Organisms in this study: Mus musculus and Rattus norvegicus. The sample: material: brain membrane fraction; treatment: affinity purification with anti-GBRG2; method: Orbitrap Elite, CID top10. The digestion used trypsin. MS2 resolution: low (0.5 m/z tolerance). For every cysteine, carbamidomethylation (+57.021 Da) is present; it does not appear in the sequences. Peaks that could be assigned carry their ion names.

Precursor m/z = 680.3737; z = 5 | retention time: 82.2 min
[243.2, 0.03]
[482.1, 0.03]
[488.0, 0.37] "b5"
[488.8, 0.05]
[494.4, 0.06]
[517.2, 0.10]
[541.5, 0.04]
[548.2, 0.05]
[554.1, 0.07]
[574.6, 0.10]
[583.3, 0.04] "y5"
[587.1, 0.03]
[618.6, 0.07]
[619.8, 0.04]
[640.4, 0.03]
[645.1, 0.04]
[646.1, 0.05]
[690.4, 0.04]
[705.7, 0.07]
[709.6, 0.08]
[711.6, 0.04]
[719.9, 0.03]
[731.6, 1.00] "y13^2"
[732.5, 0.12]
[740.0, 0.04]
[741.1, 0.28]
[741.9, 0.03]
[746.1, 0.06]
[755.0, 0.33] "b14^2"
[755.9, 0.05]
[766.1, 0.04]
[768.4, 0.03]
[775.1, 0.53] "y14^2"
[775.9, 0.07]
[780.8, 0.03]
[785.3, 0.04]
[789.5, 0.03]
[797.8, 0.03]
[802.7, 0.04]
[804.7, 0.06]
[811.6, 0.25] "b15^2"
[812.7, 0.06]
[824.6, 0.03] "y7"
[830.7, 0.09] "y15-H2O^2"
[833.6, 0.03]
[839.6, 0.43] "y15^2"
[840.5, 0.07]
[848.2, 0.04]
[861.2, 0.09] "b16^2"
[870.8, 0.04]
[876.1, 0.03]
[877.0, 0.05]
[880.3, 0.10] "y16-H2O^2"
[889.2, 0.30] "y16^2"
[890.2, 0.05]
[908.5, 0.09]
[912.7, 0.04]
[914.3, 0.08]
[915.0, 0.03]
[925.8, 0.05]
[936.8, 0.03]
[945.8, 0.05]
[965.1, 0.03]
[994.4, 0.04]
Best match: LEASSGILEVLHCVLVESPEALNIIKEGHIK [99%]
Monoisotopic mass: 3396.8327 Da | Error: -0.2 ppm | Bonds covered: 8 of 30 | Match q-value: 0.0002 | Precursor neutral mass: 3396.832 Da